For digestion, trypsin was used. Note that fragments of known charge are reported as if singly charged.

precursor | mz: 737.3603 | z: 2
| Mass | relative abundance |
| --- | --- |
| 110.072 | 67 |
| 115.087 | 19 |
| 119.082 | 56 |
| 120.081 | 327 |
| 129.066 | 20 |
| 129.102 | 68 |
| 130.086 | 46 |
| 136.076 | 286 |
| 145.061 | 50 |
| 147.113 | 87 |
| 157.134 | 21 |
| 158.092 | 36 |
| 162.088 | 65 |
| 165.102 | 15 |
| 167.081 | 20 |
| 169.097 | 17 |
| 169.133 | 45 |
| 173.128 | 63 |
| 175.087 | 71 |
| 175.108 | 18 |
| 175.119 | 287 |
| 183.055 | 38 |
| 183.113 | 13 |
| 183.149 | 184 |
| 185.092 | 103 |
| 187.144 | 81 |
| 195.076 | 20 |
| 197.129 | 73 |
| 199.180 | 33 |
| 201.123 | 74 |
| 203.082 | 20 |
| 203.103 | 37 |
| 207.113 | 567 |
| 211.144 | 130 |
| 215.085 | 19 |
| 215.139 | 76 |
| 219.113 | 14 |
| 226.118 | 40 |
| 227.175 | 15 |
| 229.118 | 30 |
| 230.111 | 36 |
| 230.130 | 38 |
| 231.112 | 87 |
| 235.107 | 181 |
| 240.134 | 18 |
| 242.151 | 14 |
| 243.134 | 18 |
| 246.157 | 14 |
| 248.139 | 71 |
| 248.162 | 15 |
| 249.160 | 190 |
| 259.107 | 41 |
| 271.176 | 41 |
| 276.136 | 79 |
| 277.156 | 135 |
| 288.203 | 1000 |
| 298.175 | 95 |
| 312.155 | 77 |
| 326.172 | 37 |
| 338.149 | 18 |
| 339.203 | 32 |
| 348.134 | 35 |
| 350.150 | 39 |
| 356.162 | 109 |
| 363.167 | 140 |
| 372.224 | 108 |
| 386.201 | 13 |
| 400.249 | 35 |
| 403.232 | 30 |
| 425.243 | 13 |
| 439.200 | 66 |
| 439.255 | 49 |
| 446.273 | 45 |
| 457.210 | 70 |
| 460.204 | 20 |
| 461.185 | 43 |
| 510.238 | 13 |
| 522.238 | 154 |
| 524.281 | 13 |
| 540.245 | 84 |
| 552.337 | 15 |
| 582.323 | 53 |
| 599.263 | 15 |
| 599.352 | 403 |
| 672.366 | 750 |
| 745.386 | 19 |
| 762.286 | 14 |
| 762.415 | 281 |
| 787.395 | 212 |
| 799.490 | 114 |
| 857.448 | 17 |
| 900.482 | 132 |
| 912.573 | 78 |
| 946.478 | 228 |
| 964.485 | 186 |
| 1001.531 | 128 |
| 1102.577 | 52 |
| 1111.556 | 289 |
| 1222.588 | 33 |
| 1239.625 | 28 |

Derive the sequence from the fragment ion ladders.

Precursor at m/z 737.3603 and 2+, hence neutral mass 1472.706 Da.

y-ion ladder, read starting at the C-terminus, from H2O plus a proton (19.018):
y1 175.119: +156.101 = R
y2 288.203: +113.084 = L/I
y3 403.232: +115.029 = D
y5 599.352: +196.120 = a gap consistent with P + V
y6 762.415: +163.063 = Y
y 964.485: +202.070 = a gap consistent with A + M, or D + S
y 1111.556: +147.071 = F
y 1239.625: +128.069 = Q
From the final y ion to the whole peptide (MH+): 234.09 = a gap consistent with A + Y, or F + S

b series, reading in from the N-terminus, initial value a proton (1.007):
b2 235.107: +234.100 = a gap consistent with A + Y, or F + S, or H + P
b3 363.167: +128.060 = Q
b4 510.238: +147.071 = F

Result: <gap 234.100>QF<gap 202.070>Y<gap 196.120>DLR, incomplete where a mass is shown. Each L may be isoleucine.

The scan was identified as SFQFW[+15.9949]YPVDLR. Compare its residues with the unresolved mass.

- SF: calculated 234.100, observed 234.100
- W[+15.9949]: calculated 202.074, observed 202.070
- PV: calculated 196.121, observed 196.120
The whole peptide comes to 1472.709 Da, against 1472.706 measured.

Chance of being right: 0.90
Ion assignments:
- 120.081: Imm-F
- 136.076: Imm-Y
- 158.092: y1-NH3
- 169.133: internal-PV-CO
- 175.119: y1
- 197.129: internal-PV
- 201.123: internal-DL-CO
- 207.113: a2
- 229.118: internal-DL
- 235.107: b2
- 248.139: internal-FQ-CO
- 271.176: y2-NH3
- 276.136: internal-FQ
- 288.203: y2
- 312.155: internal-PVD
- 350.150: internal-FW[+15.9949]
- 363.167: b3
- 386.201: y3-NH3
- 403.232: y3
- 510.238: b4
- 582.323: y5-NH3
- 599.352: y5
- 745.386: y6-NH3
- 762.415: y6
- 946.478: y7-H2O
- 964.485: y7
- 1111.556: y8
- 1222.588: y9-NH3
- 1239.625: y9